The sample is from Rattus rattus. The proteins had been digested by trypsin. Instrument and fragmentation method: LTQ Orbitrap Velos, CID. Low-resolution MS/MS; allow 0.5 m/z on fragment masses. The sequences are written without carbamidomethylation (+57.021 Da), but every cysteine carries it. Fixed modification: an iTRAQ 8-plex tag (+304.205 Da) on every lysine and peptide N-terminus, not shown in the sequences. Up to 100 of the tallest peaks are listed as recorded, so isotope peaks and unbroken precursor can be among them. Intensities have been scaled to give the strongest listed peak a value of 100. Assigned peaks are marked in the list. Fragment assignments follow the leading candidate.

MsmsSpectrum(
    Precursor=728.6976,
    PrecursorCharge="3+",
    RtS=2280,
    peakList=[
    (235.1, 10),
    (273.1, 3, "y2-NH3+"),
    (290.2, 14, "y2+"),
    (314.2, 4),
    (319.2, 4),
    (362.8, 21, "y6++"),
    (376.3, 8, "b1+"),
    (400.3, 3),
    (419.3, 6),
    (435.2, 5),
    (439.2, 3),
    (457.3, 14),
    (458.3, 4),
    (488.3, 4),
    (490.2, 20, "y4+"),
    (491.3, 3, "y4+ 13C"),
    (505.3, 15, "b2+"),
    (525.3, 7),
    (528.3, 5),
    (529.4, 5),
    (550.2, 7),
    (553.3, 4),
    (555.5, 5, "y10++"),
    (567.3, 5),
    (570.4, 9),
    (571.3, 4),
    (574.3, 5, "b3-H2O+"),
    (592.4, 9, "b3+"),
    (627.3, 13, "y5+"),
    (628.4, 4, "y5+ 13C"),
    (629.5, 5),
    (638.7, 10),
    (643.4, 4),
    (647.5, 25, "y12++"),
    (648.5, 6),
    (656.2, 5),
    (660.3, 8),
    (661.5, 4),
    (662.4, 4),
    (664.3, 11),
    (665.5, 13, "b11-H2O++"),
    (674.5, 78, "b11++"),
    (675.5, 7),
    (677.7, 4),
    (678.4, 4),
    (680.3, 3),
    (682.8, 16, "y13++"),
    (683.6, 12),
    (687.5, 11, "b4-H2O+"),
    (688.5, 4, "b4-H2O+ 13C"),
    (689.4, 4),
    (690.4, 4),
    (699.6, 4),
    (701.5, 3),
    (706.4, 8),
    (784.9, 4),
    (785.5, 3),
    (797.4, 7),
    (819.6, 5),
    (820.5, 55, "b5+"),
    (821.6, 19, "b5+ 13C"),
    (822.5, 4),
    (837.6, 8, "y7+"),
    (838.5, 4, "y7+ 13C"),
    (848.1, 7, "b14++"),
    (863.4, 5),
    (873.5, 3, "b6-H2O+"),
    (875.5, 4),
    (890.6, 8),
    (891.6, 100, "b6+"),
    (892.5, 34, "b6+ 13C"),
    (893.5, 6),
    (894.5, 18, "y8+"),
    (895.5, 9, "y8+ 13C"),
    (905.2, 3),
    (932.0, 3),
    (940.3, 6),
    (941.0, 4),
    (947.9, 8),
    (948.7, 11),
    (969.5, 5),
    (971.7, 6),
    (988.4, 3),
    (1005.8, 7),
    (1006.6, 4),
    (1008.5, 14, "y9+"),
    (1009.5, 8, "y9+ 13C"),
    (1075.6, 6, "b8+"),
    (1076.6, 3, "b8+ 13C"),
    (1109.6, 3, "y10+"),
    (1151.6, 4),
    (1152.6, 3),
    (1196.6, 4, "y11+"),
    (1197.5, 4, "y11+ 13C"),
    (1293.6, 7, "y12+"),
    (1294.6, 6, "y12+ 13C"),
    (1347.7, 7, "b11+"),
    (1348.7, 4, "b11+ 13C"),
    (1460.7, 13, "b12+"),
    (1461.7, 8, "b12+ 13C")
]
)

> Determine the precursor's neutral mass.
2183.071 Da, found by subtracting 1.00728 from the m/z and multiplying the difference by 3.

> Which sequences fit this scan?
AESLDAPSTNGLPHAEDR
Estimated probability: 0.99

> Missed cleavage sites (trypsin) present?
The peptide contains none.

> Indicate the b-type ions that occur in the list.
b1, b2, b3, b5, b6, b8, b11, b12 and b14.